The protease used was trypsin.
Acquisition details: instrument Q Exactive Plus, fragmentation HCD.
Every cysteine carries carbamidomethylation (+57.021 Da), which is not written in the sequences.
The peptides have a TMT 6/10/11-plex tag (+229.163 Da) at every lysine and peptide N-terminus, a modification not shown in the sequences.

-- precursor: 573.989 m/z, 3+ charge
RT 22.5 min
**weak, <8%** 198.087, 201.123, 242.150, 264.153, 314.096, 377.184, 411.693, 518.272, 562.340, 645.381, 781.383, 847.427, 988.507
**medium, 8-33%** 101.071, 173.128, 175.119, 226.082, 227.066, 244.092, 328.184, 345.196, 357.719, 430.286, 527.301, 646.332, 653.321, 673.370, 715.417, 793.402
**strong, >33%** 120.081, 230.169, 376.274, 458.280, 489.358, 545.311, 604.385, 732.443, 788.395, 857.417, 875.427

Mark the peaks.
376.274 [y1 +K], 489.358 [y2 +I], 604.385 [y3 +D], 732.443 [y4 +Q], 345.196 [b1 +D], 458.280 [b2 +I], 545.311 [b3 +S], 673.370 [b4 +Q], 788.395 [b5 +D], 875.427 [b6 +S], 988.507 [b7 +L], 715.417 [y4-NH3], 357.719 [y4-H2O^2+], 527.301 [b3-H2O], 857.417 [b6-H2O], 430.286 [a2], 847.427 [a6], 173.128 [int(IS-CO)], 201.123 [int(IS)], 242.150 [int(LQ)], 244.092 [int(QD)], 101.071 [imm(Q)], 230.169 [whole tag]

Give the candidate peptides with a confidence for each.
DISQDSLQDIK
Estimated probability: 99%